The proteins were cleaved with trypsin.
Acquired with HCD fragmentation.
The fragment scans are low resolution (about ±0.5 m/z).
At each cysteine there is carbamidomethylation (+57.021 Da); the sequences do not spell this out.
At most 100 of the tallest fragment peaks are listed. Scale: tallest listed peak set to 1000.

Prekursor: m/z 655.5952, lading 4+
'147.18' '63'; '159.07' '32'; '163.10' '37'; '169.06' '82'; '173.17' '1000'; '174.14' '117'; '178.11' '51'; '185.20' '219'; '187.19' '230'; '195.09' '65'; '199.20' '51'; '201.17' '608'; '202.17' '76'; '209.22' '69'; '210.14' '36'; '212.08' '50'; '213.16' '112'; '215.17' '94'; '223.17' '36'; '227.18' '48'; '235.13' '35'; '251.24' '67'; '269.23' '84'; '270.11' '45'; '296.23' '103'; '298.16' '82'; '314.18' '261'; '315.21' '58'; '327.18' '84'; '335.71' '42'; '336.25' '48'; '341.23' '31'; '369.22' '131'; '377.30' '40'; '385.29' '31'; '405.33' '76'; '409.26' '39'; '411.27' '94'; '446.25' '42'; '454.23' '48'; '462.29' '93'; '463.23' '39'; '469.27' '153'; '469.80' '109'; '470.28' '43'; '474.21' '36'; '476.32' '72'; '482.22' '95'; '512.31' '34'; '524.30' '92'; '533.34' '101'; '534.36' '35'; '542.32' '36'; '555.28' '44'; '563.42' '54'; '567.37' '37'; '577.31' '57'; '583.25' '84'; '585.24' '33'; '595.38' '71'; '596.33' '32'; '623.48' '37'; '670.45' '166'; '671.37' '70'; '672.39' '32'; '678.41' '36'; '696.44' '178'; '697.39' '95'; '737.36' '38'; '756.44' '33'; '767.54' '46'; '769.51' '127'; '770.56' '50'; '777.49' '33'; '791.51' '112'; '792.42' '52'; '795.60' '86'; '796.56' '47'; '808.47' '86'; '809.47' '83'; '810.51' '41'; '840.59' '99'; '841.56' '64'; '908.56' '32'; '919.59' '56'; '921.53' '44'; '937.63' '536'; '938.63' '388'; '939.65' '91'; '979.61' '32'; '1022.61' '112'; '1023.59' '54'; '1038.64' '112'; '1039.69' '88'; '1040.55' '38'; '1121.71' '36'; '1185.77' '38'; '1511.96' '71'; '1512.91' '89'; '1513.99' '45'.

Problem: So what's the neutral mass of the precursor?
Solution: With 1.00728 as the proton mass, (m/z − 1.00728) × 4 = 2618.352 Da.

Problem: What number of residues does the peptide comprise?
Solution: Length: 24 residues.

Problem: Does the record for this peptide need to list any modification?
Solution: None.

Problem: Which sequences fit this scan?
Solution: SLLVTLACHLPNDFTPAVHASLDK - 98%

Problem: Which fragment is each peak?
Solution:
  147.18 y1
  462.29 y4
  533.34 y5
  670.45 y6
  335.71 y6++
  769.51 y7
  840.59 y8
  937.63 y9
  469.27 y9++
  1038.64 y10
  1185.77 y11
  1511.96 y14
  756.44 y14++
  201.17 b2
  791.51 b14++
  696.44 b19+++
  919.59 y9-H2O
  296.23 b3-H2O
  173.17 a2
  314.18 b3 or b6++
  463.23 y4 iso1
  534.36 y5 iso1
  671.37 y6 iso1
  770.56 y7 iso1
  841.56 y8 iso1
  938.63 y9 iso1
  1039.69 y10 iso1

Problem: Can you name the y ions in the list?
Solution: y1, y4, y5, y6, y7, y8, y9, y10, y11 and y14.

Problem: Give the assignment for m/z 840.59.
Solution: Assignment for m/z 840.59: y8, i.e. the last 8 residues (AVHASLDK), charge 1+.

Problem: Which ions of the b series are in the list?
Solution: b2, b14 and b19.

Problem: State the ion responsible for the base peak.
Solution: At m/z 173.17: a2, corresponding to the first 2 residues (SL), charge 1+, minus CO.